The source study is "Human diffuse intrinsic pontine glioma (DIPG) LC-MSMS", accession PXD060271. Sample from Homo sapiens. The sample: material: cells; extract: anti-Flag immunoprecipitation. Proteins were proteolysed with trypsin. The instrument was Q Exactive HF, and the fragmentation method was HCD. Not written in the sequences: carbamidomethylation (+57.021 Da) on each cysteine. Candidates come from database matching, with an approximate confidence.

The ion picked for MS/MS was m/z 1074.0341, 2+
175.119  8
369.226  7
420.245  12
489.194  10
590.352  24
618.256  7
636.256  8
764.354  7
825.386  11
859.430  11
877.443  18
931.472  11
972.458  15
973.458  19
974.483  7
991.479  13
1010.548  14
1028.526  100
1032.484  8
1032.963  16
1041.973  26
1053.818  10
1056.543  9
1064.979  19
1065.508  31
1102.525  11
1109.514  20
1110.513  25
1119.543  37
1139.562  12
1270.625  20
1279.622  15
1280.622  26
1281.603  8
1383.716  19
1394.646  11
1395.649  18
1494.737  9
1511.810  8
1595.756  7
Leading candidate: TGSNEFKLNQPPEDGISSVK, probability 0.90
Chemical formula: C92H147N25O34; Calculated monoisotopic mass: 2146.0542 Da; Precursor mass error: -0.3 ppm; Cleavages seen: 9 of 19; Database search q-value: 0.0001; Species: Homo sapiens; Precursor neutral mass: 2146.054 Da; Order taken from the database: T1-E5, P12-D14, G15-I16, S17-K20
Peak identities: 420.25 (y4), 590.35 (y6), 931.47 (y9), 1028.53 (y10), 1270.63 (y12), 1383.72 (y13), 1511.81 (y14), 489.19 (b5), 636.26 (b6), 764.35 (b7), 877.44 (b8), 991.48 (b9), 1119.54 (b10), 1139.56 (y11-NH3), 618.26 (b6-H2O), 859.43 (b8-H2O), 1102.53 (b10-NH3), 1065.51 (precursor-NH3++)